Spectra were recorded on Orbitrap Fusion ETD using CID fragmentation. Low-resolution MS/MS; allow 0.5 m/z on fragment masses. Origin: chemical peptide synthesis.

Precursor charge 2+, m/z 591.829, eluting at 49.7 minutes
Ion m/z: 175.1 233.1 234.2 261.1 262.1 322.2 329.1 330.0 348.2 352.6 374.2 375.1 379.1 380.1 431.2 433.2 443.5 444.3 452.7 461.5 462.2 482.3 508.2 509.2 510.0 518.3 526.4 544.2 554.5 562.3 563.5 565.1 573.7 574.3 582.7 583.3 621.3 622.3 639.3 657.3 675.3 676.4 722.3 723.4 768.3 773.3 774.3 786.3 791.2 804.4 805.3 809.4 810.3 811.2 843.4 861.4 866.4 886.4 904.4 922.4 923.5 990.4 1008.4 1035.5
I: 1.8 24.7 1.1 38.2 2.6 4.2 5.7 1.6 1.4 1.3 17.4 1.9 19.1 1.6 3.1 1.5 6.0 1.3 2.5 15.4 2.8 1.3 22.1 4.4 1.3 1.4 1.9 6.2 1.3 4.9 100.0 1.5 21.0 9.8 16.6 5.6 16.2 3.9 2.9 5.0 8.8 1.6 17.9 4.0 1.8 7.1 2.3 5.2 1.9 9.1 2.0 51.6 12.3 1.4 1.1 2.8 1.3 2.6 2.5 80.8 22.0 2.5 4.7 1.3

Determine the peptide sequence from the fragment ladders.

For precursor m/z 591.829 and charge 2+: neutral mass 1181.643 Da.

Series: y; read from: C-terminus; start: water plus a proton (19.018):
y1 175.1: +156.1 = R
y2 322.2: +147.1 = F
y3 379.1: +56.9 = G
y4 508.2: +129.1 = E
y5 621.3: +113.1 = L/I
y6 722.3: +101.0 = T
y7 809.4: +87.1 = S
y8 922.4: +113.0 = L/I
MH+ minus the last y ion: 260.3 = possibly E + M, or F + L/I, or L/I + M(+15.99), or P + Y (order not shown)

b series, read from the N-terminus, beginning at a proton (1.007):
b2 261.1: +260.1 = possibly E + M, or F + L/I, or L/I + M(+15.99), or P + Y (order not shown)
b3 374.2: +113.1 = L/I
b5 562.3: +188.1 = possibly G + M, or S + T (order not shown)
b6 675.3: +113.0 = L/I
b7 804.4: +129.1 = E
b8 861.4: +57.0 = G
b9 1008.4: +147.0 = F
From the final b ion to the whole peptide (MH+ minus water): 156.2 = R

Reading, N- to C-terminus: <gap 260.1>LSTLEGFR (unresolved stretches are given as masses). Each L may be isoleucine.

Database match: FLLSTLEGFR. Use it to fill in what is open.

FL accounts for the 260.1 gap (calc. 260.152).
Whole peptide: calculated 1181.644 Da, measured 1181.643.

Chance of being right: 99%
Matched peaks: 175.1 (y1), 322.2 (y2), 379.1 (y3), 508.2 (y4), 621.3 (y5), 722.3 (y6), 809.4 (y7), 922.4 (y8), 261.1 (b2), 374.2 (b3), 562.3 (b5), 675.3 (b6), 804.4 (b7), 861.4 (b8), 1008.4 (b9), 904.4 (y8-H2O), 452.7 (y8-H2O^2+), 544.2 (b5-H2O), 657.3 (b6-H2O), 786.3 (b7-H2O), 990.4 (b9-H2O), 233.1 (a2), 582.7 (parent-H2O^2+), 375.1 (b3 isotope), 380.1 (y3 isotope), 509.2 (y4 isotope), 622.3 (y5 isotope), 676.4 (b6 isotope), 723.4 (y6 isotope), 805.3 (b7 isotope), 810.3 (y7 isotope), 923.5 (y8 isotope)